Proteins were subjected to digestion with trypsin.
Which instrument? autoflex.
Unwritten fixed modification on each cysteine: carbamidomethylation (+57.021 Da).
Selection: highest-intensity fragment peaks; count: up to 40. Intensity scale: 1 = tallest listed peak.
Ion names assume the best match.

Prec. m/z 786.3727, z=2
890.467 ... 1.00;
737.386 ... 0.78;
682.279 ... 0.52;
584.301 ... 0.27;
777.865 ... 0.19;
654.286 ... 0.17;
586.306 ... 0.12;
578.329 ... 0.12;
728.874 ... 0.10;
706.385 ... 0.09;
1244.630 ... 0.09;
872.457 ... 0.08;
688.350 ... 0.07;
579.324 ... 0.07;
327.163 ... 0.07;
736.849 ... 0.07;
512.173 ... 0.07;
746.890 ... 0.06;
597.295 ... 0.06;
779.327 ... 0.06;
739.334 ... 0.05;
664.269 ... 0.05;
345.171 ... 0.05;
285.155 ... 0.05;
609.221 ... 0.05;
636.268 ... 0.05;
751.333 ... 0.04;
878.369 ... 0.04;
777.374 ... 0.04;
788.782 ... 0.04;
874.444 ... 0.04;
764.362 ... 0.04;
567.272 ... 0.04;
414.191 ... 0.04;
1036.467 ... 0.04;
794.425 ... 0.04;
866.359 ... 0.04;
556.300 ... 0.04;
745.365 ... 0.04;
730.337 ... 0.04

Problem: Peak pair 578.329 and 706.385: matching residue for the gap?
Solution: The separation is 128.056, consistent with glutamine (Q) at residue mass 128.059.

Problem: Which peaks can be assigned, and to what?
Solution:
| m/z | ion |
|---|---|
| 578.329 | y(5) |
| 706.385 | y(6) |
| 890.467 | y(8) |
| 345.171 | b(3) |
| 512.173 | b(4) |
| 682.279 | b(6) |
| 779.327 | b(7) |
| 866.359 | b(8) |
| 872.457 | y(8)-H2O |
| 1244.630 | y(12)-H3PO4 |
| 327.163 | b(3)-H2O |
| 414.191 | b(4)-H3PO4 |
| 584.301 | b(6)-H3PO4 |
| 664.269 | b(6)-H2O |
| 654.286 | a(6) |
| 751.333 | a(7) |
| 737.386 | precursor-H3PO4(2+) |
| 777.374 | precursor-H2O(2+) |
| 777.865 | precursor-NH3(2+) |
| 285.155 | internal GLN |
| 597.295 | internal PSQGLN |

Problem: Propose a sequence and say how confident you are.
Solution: TKDS[Phospho]GLPSQGLNFK - 98%

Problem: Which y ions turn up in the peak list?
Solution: y5, y6 and y8.

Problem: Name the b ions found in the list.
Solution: b3, b4, b6, b7 and b8.

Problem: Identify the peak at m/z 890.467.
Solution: The peak at m/z 890.467 is y(8): the last 8 residues (PSQGLNFK), charge 1+.

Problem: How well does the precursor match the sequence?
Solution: Since the calculated m/z is 786.3769, the error works out to -5.3 ppm.